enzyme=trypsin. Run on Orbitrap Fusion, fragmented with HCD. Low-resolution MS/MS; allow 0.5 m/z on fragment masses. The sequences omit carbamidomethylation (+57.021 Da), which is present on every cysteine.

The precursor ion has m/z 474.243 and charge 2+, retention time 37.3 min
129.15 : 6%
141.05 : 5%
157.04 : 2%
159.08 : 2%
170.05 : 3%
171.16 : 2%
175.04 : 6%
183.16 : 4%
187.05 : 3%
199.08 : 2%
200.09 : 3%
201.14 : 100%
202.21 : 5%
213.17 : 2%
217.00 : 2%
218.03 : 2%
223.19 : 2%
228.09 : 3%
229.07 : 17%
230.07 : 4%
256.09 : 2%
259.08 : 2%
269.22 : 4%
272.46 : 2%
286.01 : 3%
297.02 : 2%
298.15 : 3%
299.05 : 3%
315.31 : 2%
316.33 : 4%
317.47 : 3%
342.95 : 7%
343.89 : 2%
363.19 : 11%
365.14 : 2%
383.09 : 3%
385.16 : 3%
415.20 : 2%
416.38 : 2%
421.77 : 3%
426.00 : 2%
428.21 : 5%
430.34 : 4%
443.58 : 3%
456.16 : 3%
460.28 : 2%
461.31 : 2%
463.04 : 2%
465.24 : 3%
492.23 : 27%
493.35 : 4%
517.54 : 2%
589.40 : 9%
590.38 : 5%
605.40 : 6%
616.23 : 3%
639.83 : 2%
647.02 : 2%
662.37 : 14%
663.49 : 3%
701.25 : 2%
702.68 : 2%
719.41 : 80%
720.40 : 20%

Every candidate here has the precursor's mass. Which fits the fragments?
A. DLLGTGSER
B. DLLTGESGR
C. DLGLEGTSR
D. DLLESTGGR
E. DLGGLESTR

Answer: E
Matched ions (b and y): 4 for A, 5 for B, 7 for C, 4 for D and 11 for E.

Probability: 0.99
Interpreted peaks:
mz,ion
201.14,a2
719.41,y7
492.23,y4
720.40,y7+i
229.07,b2
662.37,y6
363.19,y3
175.04,y1
605.40,y5
493.35,y4+i
663.49,y6+i
456.16,b5